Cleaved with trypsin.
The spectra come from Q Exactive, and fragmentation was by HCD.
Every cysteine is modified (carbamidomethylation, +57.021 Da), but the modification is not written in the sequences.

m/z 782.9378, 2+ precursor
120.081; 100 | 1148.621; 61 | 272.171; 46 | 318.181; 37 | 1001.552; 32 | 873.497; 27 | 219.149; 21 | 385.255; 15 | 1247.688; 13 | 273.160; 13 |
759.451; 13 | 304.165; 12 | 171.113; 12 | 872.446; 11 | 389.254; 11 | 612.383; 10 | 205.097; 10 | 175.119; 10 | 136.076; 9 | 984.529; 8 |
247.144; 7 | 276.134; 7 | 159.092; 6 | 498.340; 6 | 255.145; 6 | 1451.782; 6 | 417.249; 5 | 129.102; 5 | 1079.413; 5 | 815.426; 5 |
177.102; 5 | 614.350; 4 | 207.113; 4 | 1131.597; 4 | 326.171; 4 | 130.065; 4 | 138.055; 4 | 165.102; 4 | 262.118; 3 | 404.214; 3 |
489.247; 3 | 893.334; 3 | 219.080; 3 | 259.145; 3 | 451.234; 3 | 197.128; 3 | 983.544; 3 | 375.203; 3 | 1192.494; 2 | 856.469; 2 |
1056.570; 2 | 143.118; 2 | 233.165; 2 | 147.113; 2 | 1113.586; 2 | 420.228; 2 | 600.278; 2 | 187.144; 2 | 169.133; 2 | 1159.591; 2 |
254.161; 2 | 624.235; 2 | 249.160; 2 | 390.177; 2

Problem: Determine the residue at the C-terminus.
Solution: Arginine (R).

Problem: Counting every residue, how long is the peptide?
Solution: Peptide length = 13 residues.

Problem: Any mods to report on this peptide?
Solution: No.

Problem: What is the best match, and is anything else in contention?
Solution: IGFVFQNFNLLPR, 99%

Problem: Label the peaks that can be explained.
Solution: 120.081 imm(F) | 1148.621 y9 | 272.171 y2 | 318.181 b3 | 1001.552 y8 | 873.497 y7 | 219.149 FV-CO internal | 385.255 y3 | 1247.688 y10 | 759.451 y6 | 304.165 GFV internal | 171.113 b2 | 389.254 a4 | 612.383 y5 | 205.097 GF internal | 175.119 y1 | 984.529 y8-NH3 | 247.144 FV internal | 276.134 FQ internal | 498.340 y4 | 255.145 y2-NH3 | 1451.782 y12 | 417.249 b4 | 177.102 GF-CO internal | 1131.597 y9-NH3 | 262.118 NF internal | 489.247 VFQN internal | 451.234 GFVF internal | 375.203 VFQ internal | 856.469 y7-NH3 | 143.118 a2 | 254.161 y2-H2O | 390.177 FQN internal
Probable second peptide in the scan: AM(ox)EEFGPDWIVAIGGGSPIDAAK, charge 3, m/z 783.05; its peaks: 147.113 y1 | 219.080 b2 | 404.214 y4 | 614.350 y6 | 624.235 b5 | 815.426 y9 | 872.446 y10 | 893.334 b8 | 1056.570 y12 | 1079.413 b9 | 1192.494 b10